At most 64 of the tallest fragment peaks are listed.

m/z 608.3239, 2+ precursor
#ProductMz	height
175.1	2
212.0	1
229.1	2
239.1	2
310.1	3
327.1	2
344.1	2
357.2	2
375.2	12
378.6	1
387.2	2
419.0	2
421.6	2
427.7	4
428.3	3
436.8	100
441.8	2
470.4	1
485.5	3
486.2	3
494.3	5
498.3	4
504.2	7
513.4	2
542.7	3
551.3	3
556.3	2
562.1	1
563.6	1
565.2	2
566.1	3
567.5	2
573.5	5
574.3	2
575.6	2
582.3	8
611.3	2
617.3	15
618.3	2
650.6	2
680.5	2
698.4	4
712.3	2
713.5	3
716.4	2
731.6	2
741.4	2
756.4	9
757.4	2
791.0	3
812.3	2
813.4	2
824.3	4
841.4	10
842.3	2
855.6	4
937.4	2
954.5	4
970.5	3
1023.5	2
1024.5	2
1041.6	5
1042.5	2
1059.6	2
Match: NNDVRLELSR (99%)
Elemental formula: C49H86N18O18; Error: -2.9 ppm; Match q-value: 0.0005; Measured neutral mass: 1214.633 Da; Order not fixed by the main ion series: none
Peak identities: 175.1: y1, 375.2: y3, 504.2: y4, 617.3: y5, 387.2: y6^2+, 436.8: y7^2+, 494.3: y8^2+, 551.3: y9^2+, 712.3: b6, 841.4: b7, 954.5: b8, 1041.6: b9, 357.2: y3-H2O, 486.2: y4-H2O, 756.4: y6-NH3, 855.6: y7-NH3, 970.5: y8-NH3, 582.3: b5-NH3, 824.3: b7-NH3, 1023.5: b9-H2O, 618.3: y5 iso1, 757.4: y6-NH3 iso1, 842.3: b7 iso1, 1042.5: b9 iso1

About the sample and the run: The study's record names Mus musculus and Rattus norvegicus. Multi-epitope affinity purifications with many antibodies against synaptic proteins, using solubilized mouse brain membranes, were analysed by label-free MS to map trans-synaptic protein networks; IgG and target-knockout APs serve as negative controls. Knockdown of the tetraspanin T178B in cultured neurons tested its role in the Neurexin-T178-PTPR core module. Experimental condition: material: brain membrane fraction; treatment: affinity purification with anti-NRX1-3; method: Orbitrap Elite, CID top10. Enzyme: trypsin. The fragments were produced by CID. Expect fragment mass errors of up to 0.5 m/z.